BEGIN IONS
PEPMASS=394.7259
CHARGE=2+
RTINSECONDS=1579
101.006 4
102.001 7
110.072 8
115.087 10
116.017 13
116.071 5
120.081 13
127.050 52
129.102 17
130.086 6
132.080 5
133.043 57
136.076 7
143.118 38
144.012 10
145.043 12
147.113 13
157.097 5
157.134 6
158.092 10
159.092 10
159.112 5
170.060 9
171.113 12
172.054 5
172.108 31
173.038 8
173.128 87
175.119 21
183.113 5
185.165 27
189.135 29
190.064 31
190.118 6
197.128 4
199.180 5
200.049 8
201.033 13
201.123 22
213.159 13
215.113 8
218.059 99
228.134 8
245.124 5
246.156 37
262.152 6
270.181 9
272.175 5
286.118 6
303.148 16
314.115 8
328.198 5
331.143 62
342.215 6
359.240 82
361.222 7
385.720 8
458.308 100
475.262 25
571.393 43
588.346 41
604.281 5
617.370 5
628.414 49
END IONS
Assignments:
175.119	y1 +R
458.308	y4 +AVI
571.393	y5 +I
628.414	y6 +G
218.059	b2 +C(+57.02)G
331.143	b3 +I
158.092	y1-NH3
200.049	b2-H2O
133.043	a1
190.064	a2
303.148	a3
385.720	precursor-H2O^2
Peptide candidates:
1. C(+57.02)GIAVIR | 75%
2. C(+57.02)GIVAIR | 20%
Measured neutral mass: 787.437 Da

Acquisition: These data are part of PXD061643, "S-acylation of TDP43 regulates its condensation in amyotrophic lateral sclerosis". Sample organism: Homo sapiens. The sample: strain: SH-SY5Y; material: cells; genotype: TurboID-TDP43 wild type; extract: streptavidin pull-down. Protein digestion was performed with trypsin. Instrument used: Q Exactive. Fragmentation used: HCD.